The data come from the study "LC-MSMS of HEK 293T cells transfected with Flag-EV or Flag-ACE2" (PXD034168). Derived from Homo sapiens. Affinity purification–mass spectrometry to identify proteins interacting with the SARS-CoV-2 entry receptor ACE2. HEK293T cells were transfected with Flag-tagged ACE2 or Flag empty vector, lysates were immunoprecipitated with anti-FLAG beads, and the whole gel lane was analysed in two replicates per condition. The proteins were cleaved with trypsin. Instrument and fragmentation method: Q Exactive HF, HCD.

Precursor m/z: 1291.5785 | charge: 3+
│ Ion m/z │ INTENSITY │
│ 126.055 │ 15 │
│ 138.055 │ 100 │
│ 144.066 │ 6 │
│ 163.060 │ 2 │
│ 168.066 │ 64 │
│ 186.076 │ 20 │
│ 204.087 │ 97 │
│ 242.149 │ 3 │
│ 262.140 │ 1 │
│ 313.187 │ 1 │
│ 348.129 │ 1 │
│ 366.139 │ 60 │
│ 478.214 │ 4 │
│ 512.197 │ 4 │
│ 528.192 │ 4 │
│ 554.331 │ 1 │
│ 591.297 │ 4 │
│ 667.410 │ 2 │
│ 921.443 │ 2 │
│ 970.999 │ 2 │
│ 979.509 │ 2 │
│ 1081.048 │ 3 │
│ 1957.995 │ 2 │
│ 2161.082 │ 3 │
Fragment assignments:
262.14 → y2
478.21 → y4
591.30 → y5
921.44 → y9
242.15 → b2
554.33 → b5
667.41 → b6
138.06 → HexNAc fragment oxonium
144.07 → HexNAc fragment oxonium
168.07 → HexNAc-2H2O oxonium
186.08 → HexNAc-H2O oxonium
204.09 → HexNAc oxonium
366.14 → HexHexNAc oxonium
512.20 → HexHexNAcFuc oxonium
528.19 → Hex2HexNAc oxonium
979.51 → Y0²⁺
1081.05 → Y1²⁺
1958.00 → Y0
2161.08 → Y1
313.19 → internal-LQA
Putative peptide: LQLQALQQNGSSVLSEDK, glycosylated (about 1915 Da of glycan, composition uncertain) (prob. 90%)
Measured neutral mass: 3871.714 Da